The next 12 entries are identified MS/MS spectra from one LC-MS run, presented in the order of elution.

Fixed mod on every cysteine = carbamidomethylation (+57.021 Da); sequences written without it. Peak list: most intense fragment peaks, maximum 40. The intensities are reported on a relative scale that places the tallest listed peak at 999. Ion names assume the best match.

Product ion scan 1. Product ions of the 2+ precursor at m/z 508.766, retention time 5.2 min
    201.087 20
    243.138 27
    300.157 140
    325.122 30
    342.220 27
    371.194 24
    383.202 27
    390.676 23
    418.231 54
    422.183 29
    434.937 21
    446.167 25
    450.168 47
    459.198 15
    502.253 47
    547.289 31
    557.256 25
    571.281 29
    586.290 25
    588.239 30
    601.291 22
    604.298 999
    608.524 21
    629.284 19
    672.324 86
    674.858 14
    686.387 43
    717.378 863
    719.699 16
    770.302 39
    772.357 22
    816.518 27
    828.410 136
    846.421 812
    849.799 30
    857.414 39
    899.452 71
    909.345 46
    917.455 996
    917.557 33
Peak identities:
418.231 y4
604.298 y6
717.378 y7
846.421 y8
917.455 y9
300.157 b3
586.290 y6-H2O
828.410 y8-H2O
899.452 y9-H2O
201.087 internal AE
371.194 internal AEIG
Leading candidate: VAEIGEEAAK
Confidence: firm, 99%
Other contenders: none in contention

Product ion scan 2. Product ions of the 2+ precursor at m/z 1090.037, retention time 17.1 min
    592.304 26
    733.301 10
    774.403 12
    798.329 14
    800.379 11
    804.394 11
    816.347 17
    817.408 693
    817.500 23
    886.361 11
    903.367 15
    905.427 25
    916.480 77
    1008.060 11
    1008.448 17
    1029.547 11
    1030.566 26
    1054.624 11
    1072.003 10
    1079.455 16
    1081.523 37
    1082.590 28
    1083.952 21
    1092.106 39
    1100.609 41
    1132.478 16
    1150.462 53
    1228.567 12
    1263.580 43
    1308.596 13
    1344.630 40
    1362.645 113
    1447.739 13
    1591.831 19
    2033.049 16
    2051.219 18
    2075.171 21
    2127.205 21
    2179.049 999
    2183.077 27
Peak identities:
592.304 y5
817.408 y7
916.480 y8
1100.609 y10
733.301 b8
1079.455 b12
1263.580 b14
1362.645 b15
800.379 y7-NH3
1082.590 y10-H2O
816.347 b9-H2O
903.367 b10-H2O
1132.478 b13-H2O
1344.630 b15-H2O
1081.523 parent-NH3(2+)
2179.049 parent
Leading candidate: ESTAAEGSTSSAALVPQTTENK
Confidence: good, 90%
Other contenders: none in contention

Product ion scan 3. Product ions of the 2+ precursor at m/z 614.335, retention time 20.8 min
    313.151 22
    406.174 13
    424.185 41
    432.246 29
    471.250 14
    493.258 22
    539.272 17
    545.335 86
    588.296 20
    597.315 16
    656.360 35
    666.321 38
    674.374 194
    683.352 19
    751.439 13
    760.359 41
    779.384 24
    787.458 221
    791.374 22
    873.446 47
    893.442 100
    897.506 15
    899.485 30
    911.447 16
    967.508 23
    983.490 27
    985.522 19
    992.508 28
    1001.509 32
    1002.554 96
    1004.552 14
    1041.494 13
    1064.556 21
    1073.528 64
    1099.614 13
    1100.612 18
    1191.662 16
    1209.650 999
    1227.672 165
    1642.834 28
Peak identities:
432.246 y4
545.335 y5
674.374 y6
787.458 y7
1002.554 y9
1099.614 y10
313.151 b3
911.447 b8
656.360 y6-H2O
897.506 y8-H2O
985.522 y9-NH3
493.258 y9-NH3(2+)
424.185 b4-NH3
666.321 b6-NH3
779.384 b7-NH3
893.442 b8-H2O
992.508 b9-H2O
471.250 internal LELD
Leading candidate: QPSQLELDVAK
Confidence: firm, 99%
Other contenders: none in contention

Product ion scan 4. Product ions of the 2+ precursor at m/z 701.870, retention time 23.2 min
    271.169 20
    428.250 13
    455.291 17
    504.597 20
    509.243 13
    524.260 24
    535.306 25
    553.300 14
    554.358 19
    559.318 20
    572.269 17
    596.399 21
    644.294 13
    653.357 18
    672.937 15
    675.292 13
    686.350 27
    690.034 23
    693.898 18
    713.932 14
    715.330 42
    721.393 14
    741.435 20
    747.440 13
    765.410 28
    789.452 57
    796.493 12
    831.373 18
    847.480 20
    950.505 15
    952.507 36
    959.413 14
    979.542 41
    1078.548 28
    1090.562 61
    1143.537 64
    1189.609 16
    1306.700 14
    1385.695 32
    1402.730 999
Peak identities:
952.507 y8
715.330 b6
1143.537 b10
572.269 b10(2+)
428.250 y4-H2O
1402.730 parent
Leading candidate: ALEHYTELADLK
Confidence: good, 90%
Other contenders: none in contention

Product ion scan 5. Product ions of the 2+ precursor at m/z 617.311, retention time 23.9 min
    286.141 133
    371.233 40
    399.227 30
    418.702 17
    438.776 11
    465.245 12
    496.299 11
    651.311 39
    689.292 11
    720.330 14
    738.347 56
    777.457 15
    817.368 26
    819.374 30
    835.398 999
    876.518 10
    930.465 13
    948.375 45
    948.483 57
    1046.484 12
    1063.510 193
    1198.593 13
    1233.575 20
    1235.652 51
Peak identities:
465.245 y4
651.311 y6
738.347 y7
835.398 y8
948.483 y9
1063.510 y10
286.141 b3
399.227 b4
720.330 y7-H2O
930.465 y9-H2O
1046.484 y10-NH3
371.233 a4
Leading candidate: AVDLPSADFNGK
Confidence: firm, 99%
Other contenders: none in contention

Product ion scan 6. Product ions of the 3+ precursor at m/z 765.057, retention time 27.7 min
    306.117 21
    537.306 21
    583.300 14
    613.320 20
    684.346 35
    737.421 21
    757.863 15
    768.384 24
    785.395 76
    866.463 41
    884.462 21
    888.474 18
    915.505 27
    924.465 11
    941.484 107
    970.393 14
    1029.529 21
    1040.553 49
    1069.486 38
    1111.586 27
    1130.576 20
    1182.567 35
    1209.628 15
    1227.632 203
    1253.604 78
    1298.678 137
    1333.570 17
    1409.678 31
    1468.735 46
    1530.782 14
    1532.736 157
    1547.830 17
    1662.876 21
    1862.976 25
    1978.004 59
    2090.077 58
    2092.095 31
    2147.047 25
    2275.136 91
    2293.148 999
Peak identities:
583.300 y5
684.346 y6
785.395 y7
884.462 y8
941.484 y9
1040.553 y10
1111.586 y11
1547.830 y15
1662.876 y16
888.474 y17(2+)
1862.976 y18
1978.004 y19
1069.486 b10
1182.567 b11
1253.604 b12
924.465 b18(2+)
2147.047 b21
2293.148 parent
Leading candidate: SDLDSLDHSVLAVGVTTHNGQK
Confidence: firm, 99%
Other contenders: none in contention

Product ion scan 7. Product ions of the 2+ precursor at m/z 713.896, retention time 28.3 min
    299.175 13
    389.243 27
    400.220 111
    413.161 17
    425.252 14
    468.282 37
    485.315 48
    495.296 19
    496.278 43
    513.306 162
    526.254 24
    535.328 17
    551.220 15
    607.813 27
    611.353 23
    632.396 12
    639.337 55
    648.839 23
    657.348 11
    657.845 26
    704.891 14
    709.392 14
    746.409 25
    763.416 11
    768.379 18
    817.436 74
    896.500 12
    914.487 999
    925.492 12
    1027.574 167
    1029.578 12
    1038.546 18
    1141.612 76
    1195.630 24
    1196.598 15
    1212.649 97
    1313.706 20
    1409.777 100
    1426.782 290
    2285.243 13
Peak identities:
389.243 y3
817.436 y7
914.487 y8
1027.574 y9
1141.612 y10
1212.649 y11
1313.706 y12
657.348 y12(2+)
400.220 b4
513.306 b5
1038.546 b10
1195.630 y11-NH3
648.839 y12-NH3(2+)
495.296 b5-H2O
496.278 b5-NH3
704.891 parent-H2O(2+)
1426.782 parent
299.175 internal ANL
526.254 internal PADEI
639.337 internal PADEII
Leading candidate: ITANLPADEIIEK
Confidence: firm, 99%
Other contenders: none in contention

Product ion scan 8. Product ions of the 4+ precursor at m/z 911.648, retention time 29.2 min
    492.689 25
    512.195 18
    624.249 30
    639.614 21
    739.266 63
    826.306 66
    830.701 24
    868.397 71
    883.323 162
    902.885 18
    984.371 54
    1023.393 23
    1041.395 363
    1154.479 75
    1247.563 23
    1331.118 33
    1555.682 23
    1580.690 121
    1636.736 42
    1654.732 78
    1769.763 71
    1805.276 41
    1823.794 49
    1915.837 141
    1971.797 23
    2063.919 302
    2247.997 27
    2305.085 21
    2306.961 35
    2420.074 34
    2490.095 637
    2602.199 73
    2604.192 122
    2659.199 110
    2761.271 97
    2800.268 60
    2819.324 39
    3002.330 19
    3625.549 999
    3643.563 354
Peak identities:
624.249 y5
739.266 y6
826.306 y7
883.323 y8
984.371 y9
492.689 y9(2+)
1041.395 y10
1154.479 y11
1580.690 y16
1555.682 b14
1654.732 b15
1769.763 b16
639.614 b17(3+)
2063.919 b18
2247.997 b20
2490.095 b23
830.701 b23(3+)
868.397 b24(3+)
2761.271 b26
1023.393 y10-H2O
512.195 y10-H2O(2+)
1971.797 y19-H2O
1636.736 b15-H2O
2800.268 b27-H2O
3002.330 b29-H2O
3643.563 parent
Leading candidate: TTHTFQGHESDINSVDFFPSGNALGTGSDDSSCR
Confidence: good, 90%
Other contenders: none in contention

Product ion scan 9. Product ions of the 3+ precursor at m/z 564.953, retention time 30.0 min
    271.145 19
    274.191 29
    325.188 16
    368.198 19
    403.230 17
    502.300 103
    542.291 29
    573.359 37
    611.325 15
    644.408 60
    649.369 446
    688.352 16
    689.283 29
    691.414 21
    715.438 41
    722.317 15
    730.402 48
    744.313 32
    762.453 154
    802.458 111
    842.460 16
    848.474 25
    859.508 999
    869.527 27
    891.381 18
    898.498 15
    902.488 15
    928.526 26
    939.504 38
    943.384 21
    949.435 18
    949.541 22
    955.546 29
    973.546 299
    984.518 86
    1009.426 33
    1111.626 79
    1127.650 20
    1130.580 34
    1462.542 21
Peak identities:
573.359 y5
644.408 y6
715.438 y7
949.541 y9
744.313 b7
891.381 b8
Leading candidate: QQACQAGFSAALELAK
Confidence: good, 90%
Other contenders: none in contention

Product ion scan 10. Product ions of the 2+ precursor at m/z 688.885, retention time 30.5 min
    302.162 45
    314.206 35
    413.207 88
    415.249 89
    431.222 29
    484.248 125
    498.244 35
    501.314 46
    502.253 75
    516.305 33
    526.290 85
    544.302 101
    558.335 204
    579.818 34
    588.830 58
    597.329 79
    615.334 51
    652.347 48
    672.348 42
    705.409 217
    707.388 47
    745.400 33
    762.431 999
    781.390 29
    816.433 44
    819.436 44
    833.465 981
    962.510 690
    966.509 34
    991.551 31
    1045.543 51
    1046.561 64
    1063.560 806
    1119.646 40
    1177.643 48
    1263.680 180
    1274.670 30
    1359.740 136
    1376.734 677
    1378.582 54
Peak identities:
501.314 y4
558.335 y5
705.409 y6
762.431 y7
833.465 y8
962.510 y9
1063.560 y10
588.830 y11(2+)
1263.680 y12
314.206 b3
415.249 b4
544.302 b5
615.334 b6
672.348 b7
819.436 b8
745.400 y7-NH3
816.433 y8-NH3
1045.543 y10-H2O
579.818 y11-H2O(2+)
526.290 b5-H2O
597.329 b6-H2O
516.305 a5
Leading candidate: LSITEAGFGQVVR
Confidence: firm, 99%
Other contenders: none in contention

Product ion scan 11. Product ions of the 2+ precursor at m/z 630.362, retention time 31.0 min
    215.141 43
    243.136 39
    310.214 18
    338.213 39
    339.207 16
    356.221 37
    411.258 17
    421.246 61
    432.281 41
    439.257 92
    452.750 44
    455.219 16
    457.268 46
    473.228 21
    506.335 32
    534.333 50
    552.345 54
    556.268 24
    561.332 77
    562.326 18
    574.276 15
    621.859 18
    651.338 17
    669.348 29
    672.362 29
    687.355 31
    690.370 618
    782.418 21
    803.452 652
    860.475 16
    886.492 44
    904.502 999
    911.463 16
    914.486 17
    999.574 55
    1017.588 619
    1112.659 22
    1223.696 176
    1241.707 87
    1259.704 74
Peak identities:
432.281 y4
561.332 y5
690.370 y6
803.452 y7
904.502 y8
452.750 y8(2+)
1017.588 y9
243.136 b2
356.221 b3
457.268 b4
672.362 y6-H2O
886.492 y8-H2O
999.574 y9-H2O
1112.659 y10-H2O
338.213 b3-H2O
439.257 b4-H2O
552.345 b5-H2O
911.463 b8-H2O
215.141 a2
473.228 internal TIEE
Leading candidate: ELLTIEETIAK
Confidence: firm, 99%
Other contenders: none in contention

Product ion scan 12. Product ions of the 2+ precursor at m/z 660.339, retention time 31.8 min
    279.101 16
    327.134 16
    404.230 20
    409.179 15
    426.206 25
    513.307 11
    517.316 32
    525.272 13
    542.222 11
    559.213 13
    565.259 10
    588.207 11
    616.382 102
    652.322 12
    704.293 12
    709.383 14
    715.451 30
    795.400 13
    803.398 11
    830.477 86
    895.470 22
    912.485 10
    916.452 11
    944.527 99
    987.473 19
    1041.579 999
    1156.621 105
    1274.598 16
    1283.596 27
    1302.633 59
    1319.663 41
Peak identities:
404.230 y3
517.316 y4
616.382 y5
715.451 y6
830.477 y7
944.527 y8
1041.579 y9
1156.621 y10
279.101 b2
704.293 b6
916.452 b8
987.473 b9
588.207 b5-NH3
1319.663 parent
327.134 internal DPN
525.272 internal PNDVV
Leading candidate: YDPNDVVLAWK
Confidence: firm, 99%
Other contenders: none in contention

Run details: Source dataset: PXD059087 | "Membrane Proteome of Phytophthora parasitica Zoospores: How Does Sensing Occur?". Organism of origin: Phytophthora nicotianae. Sample conditions: material: zoospore flagella membrane fraction; time: zoospore stage; medium: V8 liquid medium, then 2% water agar for 7 days, zoospores released in water; extract: membrane-enriched (Mem-PER), SDS-PAGE gel band in-gel tryptic digest. Digest: trypsin. Mass spectrometer: timsTOF Pro.